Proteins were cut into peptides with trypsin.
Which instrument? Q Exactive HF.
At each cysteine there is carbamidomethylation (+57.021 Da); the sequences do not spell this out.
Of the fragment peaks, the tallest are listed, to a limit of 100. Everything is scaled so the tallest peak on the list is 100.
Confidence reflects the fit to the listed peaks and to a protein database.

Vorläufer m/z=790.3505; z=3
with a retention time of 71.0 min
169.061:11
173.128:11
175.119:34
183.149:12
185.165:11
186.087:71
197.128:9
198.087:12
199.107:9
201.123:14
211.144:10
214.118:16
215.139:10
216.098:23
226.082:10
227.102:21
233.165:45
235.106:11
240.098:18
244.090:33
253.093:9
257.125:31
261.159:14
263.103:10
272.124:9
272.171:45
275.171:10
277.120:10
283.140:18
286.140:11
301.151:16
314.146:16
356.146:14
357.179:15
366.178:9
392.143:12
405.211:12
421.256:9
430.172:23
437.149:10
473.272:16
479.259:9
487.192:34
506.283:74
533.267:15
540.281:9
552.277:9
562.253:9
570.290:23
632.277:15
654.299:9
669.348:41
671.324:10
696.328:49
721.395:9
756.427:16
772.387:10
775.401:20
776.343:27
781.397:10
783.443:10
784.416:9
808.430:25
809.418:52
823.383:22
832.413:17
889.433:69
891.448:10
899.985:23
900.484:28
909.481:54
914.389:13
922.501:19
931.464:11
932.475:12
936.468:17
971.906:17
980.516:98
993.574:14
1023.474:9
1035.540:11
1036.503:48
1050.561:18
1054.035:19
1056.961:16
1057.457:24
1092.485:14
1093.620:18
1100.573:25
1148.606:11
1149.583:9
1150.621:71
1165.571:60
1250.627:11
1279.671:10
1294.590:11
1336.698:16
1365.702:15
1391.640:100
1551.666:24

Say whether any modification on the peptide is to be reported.
No reportable modification.

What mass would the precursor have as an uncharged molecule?
Applying (m/z − 1.00728) × 3 yields 2368.030 Da.

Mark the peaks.
y1 +R (175.119), y2 +P (272.171), y4 +PH (506.283), y5 +Y (669.348), y6 +Y (832.413), y7 +G (889.433), y8 +F (1036.503), y10 +EE (1294.590), y11 +P (1391.640), y11++ (696.328), y12 +C (1551.666), y12++ (776.343), y14++ +FE (914.389), y15++ +D (971.906), y17++ +GL (1056.961), y18++ +A (1092.485), b2 +NA (186.087), b3 +A (257.125), b4 +G (314.146), b2-NH3 (169.061), b3-NH3 (240.098), b7-H2O (671.324), b10-H2O (1057.457), internal-GLD (286.140), internal-PEE (356.146), internal-AGLD (357.179), internal-DFE (392.143), internal-FEC (437.149)

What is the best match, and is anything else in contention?
NAAGLDFECPEEFGYYPHPR (confident, 99%)
Probably co-isolated: NEWGIATSNSVFVR [z=2] - y3 (421.256), b3 (430.172), b4 (487.192), y6 (721.395), y7 (808.430), y8 (909.481), y9 (980.516), y11 (1150.621), y12 (1336.698)